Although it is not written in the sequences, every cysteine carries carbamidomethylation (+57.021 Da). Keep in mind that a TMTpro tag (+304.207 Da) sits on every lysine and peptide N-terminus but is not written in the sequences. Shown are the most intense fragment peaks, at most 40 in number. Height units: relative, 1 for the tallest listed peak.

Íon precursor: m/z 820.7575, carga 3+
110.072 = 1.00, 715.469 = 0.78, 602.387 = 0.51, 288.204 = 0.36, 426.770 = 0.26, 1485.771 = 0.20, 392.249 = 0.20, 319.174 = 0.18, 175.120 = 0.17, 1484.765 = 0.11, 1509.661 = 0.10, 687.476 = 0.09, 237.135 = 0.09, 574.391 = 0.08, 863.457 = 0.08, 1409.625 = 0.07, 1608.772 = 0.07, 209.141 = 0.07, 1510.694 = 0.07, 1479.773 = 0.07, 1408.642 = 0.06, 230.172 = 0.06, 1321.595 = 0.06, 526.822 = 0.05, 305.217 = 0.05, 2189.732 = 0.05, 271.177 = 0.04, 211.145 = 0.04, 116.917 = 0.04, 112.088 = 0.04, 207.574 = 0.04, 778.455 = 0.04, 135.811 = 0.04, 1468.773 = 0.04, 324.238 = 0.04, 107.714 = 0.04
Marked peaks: H immonium (110.072) | R-NH3 immonium (112.088) | y1 (175.120) | internal HV-CO (209.141) | internal PL (211.145) | internal HV (237.135) | y2-NH3 (271.177) | y2 (288.204) | tag ion (305.217) | b1 (392.249) | b5 2+ (426.770) | b7 2+ (526.822) | a3 (574.391) | b3 (602.387) | a4 (687.476) | b4 (715.469) | y11 (1321.595) | y12 (1408.642) | y13 (1509.661)
Best candidate: SPLIHVTSSQNTETEEDLR (0.99)
Molecular formula: C97[13C]7H171N27[15N]2O39; Matched intensity: 77%; Bond coverage: 9 of 18; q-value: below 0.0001; Source protein: G protein-regulated inducer of neurite outgrowth 3 (Gprin3, Q8BWS5); Location: 414-432; Organism: Mus musculus; Observed mass: 2459.251 Da; Order taken from the database: P2-L3, S9-D17

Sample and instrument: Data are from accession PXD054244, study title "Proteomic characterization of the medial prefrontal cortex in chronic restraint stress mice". Taxonomy: Mus musculus. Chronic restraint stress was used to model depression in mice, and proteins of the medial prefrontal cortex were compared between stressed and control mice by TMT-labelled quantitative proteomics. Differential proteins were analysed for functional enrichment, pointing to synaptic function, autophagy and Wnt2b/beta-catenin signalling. Sample conditions: material: medial prefrontal cortex. Digested with trypsin. Instrument of acquisition: Orbitrap Fusion Lumos.